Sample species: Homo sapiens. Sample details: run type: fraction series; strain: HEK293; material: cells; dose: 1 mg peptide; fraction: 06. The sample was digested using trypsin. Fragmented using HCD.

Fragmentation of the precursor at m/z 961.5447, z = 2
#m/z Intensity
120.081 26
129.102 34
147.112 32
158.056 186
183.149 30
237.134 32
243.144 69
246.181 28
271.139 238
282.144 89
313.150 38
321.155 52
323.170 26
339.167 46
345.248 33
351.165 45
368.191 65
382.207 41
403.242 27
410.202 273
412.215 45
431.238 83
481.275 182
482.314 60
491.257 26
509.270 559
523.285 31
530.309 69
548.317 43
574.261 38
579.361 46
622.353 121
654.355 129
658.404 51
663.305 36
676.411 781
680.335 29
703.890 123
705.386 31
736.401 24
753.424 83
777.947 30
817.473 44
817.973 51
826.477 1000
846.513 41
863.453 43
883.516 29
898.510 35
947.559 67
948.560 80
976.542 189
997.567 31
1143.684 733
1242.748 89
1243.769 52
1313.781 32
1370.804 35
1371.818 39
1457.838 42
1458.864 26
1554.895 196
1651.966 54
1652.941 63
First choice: [+43.0058]-NLPPSGAVPVTGIPPHVVK (99%)
Elemental formula: C88H144N24O24 | Matched intensity: 77% | Source protein: Ras GTPase-activating protein-binding protein 1 (G3BP1, Q13283) | Protein positions: 258-276 | Residues whose order the peaks leave open: P9-V10, G12-I13
Matched peaks: y1-H2O 129.102 | y1 147.112 | b1 158.056 | internal HV 237.134 | a2 243.144 | y2 246.181 | b2 271.139 | internal PPS 282.144 | internal PSGA 313.150 | internal PPSG 339.167 | y3 345.248 | b3-NH3 351.165 | b3 368.191 | internal PPSGA 410.202 | internal PSGAV 412.215 | internal PPHV 431.238 | y4 482.314 | internal PPSGAV 509.270 | internal PPHVV 530.309 | y5 579.361 | b7-NH3 663.305 | y6 676.411 | b7 680.335 | y16++ 777.947 | y17-H2O++ 817.473 | y17-NH3++ 817.973 | y17++ 826.477 | y8 846.513 | y9 947.559 | y11 1143.684 | y12 1242.748 | y13 1313.781 | y14 1370.804 | y14 iso1 1371.818 | y15 1457.838 | y16 1554.895 | y17 1651.966